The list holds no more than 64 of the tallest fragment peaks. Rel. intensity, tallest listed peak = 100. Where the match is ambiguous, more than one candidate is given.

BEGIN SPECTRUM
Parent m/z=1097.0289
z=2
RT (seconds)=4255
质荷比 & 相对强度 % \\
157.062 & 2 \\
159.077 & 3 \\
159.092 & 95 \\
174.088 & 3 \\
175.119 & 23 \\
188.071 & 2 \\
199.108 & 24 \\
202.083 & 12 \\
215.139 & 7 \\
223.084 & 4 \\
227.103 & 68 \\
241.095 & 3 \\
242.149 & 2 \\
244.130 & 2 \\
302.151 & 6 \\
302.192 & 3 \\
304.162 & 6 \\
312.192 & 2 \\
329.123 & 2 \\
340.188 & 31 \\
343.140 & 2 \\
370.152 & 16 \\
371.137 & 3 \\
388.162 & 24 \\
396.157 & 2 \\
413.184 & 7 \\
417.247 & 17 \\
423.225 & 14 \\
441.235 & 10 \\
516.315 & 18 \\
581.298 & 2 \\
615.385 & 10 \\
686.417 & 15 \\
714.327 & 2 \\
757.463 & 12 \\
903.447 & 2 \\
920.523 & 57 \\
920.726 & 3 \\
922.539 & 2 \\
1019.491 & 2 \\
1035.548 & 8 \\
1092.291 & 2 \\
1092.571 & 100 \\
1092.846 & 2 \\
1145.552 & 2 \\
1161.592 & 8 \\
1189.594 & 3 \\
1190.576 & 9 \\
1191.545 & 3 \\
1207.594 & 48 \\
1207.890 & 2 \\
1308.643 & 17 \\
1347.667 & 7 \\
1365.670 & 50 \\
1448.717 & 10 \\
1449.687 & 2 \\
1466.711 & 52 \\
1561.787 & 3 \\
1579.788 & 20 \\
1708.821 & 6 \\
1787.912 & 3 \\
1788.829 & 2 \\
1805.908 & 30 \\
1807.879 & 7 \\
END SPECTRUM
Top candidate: NSWPELTGTN(+0.98)GDYAAVVIER 99%
Modifications: deamidation on N10; Monoisotopic mass: 2192.0386 Da; Precursor mass error: +2.1 ppm; Intensity explained: 90%; Bonds covered: 18 of 19; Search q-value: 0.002; Protein match: Protease inhibitor (At2g38870, Q9ZV18); Residues: 9-28; Protein's organism: Arabidopsis thaliana; Precursor neutral mass: 2192.043 Da
Marked peaks:
TG internal 159.077
imm W 159.092
a2 174.088
y1 175.119
PE-CO internal 199.108
b2 202.083
LT internal 215.139
PE internal 227.103
AAV internal 242.149
y2 304.162
PEL internal 340.188
b3-H2O 370.152
b3-NH3 371.137
b3 388.162
WPE internal 413.184
y3 417.247
PELT internal 441.235
y4 516.315
y5 615.385
y6 686.417
y7 757.463
y17²⁺ 903.447
y8 920.523
y9 1035.548
y10 1092.571
y11-H2O 1189.594
y11-NH3 1190.576
y11 1207.594
y12 1308.643
y13-H2O 1347.667
y13 1365.670
y14-H2O 1448.717
y14-NH3 1449.687
y14 1466.711
y15-H2O 1561.787
y15 1579.788
y16 1708.821
y17 1805.908

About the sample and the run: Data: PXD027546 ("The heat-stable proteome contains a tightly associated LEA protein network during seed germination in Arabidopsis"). Species sampled: Arabidopsis thaliana. Experimental condition: strain: Col-0; genotype: wild type; extract: heat-stable protein fraction. The protein sample was treated with trypsin for digestion. Peptides were fragmented with HCD and the spectra were recorded on Q Exactive HF.